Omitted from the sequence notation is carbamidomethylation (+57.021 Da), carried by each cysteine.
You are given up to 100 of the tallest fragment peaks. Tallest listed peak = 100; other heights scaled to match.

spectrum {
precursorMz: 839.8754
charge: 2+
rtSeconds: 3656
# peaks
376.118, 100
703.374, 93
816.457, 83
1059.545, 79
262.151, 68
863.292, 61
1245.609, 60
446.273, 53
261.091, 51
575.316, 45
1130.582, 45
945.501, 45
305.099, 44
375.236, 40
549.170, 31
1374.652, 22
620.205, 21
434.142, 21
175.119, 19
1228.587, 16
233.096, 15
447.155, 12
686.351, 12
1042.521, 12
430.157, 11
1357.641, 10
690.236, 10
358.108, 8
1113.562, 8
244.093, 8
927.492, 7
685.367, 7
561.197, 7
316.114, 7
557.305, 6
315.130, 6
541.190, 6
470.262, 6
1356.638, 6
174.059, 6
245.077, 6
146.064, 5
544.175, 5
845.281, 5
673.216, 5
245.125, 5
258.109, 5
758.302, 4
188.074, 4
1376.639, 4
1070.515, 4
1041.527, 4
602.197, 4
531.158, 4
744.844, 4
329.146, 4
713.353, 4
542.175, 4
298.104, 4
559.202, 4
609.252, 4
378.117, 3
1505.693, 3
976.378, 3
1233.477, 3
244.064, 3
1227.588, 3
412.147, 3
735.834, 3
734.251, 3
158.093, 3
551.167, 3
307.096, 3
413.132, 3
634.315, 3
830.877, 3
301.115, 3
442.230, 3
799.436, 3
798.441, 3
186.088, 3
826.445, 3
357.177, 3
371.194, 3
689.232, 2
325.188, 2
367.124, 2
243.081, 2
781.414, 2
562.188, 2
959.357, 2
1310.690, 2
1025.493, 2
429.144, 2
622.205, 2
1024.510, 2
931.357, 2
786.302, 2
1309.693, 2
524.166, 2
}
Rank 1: [+42.0106]-MMEDANEIQEALSR
Conf.: high
Mods: acetylation on the N-terminus
Calculated monoisotopic mass: 1677.7338 Da
Precursor error: +1.4 ppm
Protein match: Charged multivesicular body protein 5 (CHMP5, Q9NZZ3)
Position in protein: 138-151
Neutral mass: 1677.736 Da
Order not shown by the fragments: none
Identified fragments:
* 376.12 = int. MED
* 703.37 = y6+
* 816.46 = y7+
* 1059.55 = y9+
* 262.15 = y2+
* 863.29 = b7+
* 1245.61 = y11+
* 446.27 = y4+
* 261.09 = int. ME
* 575.32 = y5+
* 1130.58 = y10+
* 945.50 = y8+
* 305.10 = b2+
* 375.24 = y3+
* 549.17 = b4+
* 1374.65 = y12+
* 620.21 = b5+
* 434.14 = b3+
* 175.12 = y1+
* 1228.59 = y11-NH3+
* 233.10 = int. ME-CO
* 447.16 = int. MEDA
* 686.35 = y6-NH3+
* 1042.52 = y9-NH3+
* 430.16 = int. EDAN
* 358.11 = int. MED-H2O
* 1113.56 = y10-NH3+
* 244.09 = int. NE
* 927.49 = y8-H2O+
* 685.37 = y6-H2O+
* 316.11 = int. EDA
* 557.31 = y5-H2O+
* 315.13 = int. ANE
* 1356.64 = y12-H2O+
* 174.06 = b1+
* 245.08 = int. ED
* 146.06 = a1+
* 845.28 = b7-H2O+
* 245.13 = y2-NH3+
* 258.11 = int. QE
* 1041.53 = y9-H2O+
* 602.20 = b5-H2O+
* 531.16 = b4-H2O+
* 744.84 = y13-NH3++
* 329.15 = int. QEA
* 298.10 = int. EDA-H2O
* 1505.69 = y13+
* 976.38 = b8+
* 1233.48 = b10+
* 1227.59 = y11-H2O+
* 734.25 = b6+
* 158.09 = y1-NH3+
* 830.88 = precursor-H2O++
* 301.12 = int. DAN
* 442.23 = int. IQEA
* 799.44 = y7-NH3+
* 798.44 = y7-H2O+
* 186.09 = int. AN
* 357.18 = int. NEI
* 371.19 = int. EIQ
* 243.08 = int. ME-H2O
* 959.36 = b8-NH3+

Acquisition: The origin of the sample is Homo sapiens. The peptide ions were fragmented by HCD.